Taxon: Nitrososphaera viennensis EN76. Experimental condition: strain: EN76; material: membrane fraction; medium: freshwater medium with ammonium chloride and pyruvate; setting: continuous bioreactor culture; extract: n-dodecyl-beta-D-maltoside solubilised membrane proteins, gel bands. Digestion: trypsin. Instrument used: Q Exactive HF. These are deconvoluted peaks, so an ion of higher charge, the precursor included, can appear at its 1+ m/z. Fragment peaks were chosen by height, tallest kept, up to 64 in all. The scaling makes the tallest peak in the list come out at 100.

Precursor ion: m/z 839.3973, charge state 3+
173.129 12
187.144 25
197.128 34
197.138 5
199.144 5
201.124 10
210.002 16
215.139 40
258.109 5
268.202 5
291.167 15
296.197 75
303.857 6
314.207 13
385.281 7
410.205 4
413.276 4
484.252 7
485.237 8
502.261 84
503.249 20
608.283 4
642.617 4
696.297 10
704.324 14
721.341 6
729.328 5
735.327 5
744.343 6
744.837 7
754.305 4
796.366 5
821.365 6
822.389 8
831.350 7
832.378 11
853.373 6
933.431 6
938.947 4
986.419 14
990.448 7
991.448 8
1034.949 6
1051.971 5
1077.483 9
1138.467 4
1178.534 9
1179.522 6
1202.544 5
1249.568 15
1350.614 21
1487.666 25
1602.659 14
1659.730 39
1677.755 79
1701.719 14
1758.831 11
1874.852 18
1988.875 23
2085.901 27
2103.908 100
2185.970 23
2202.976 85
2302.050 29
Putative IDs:
1. LTVVN(deam)DDSAIHTATSGTGASDPNSGK (confidence 0.65)
2. LTVVNDDSAIHTATSGTGASDPNSGK as its M+1 isotope (confidence 0.30)
Protein match: Putative blue (Type 1) copper domain protein (NVIE_027550, A0A060HVG4)
Taxon: Nitrososphaera viennensis
Assigned peaks (best match):
173.129 12 int TV-CO
187.144 25 a2
197.128 34 b2-H2O
197.138 5 ?
199.144 5 int VV
201.124 10 int TV
210.002 16 ?
215.139 40 b2
258.109 5 ?
268.202 5 ?
291.167 15 y3
296.197 75 b3-H2O
303.857 6 ?
314.207 13 b3
385.281 7 a4
410.205 4 ?
413.276 4 b4
484.252 7 y5-H2O
485.237 8 y5-NH3
502.261 84 y5
503.249 20 ?
608.283 4 ?
642.617 4 ?
696.297 10 ?
704.324 14 y7
721.341 6 ?
729.328 5 ?
735.327 5 y16-H2O++
744.343 6 y16++
744.837 7 ?
754.305 4 ?
796.366 5 ?
821.365 6 ?
822.389 8 ?
831.350 7 ?
832.378 11 y9
853.373 6 ?
933.431 6 y10
938.947 4 ?
986.419 14 y21-NH3++
990.448 7 y11
991.448 8 y11 13C
1034.949 6 ?
1051.971 5 ?
1077.483 9 y12
1138.467 4 ?
1178.534 9 y13
1179.522 6 ?
1202.544 5 ?
1249.568 15 y14
1350.614 21 y15
1487.666 25 y16
1602.659 14 ?
1659.730 39 ?
1677.755 79 ?
1701.719 14 ?
1758.831 11 y19
1874.852 18 ?
1988.875 23 y21
2085.901 27 y22-H2O
2103.908 100 y22
2185.970 23 y23-NH3
2202.976 85 y23
2302.050 29 y24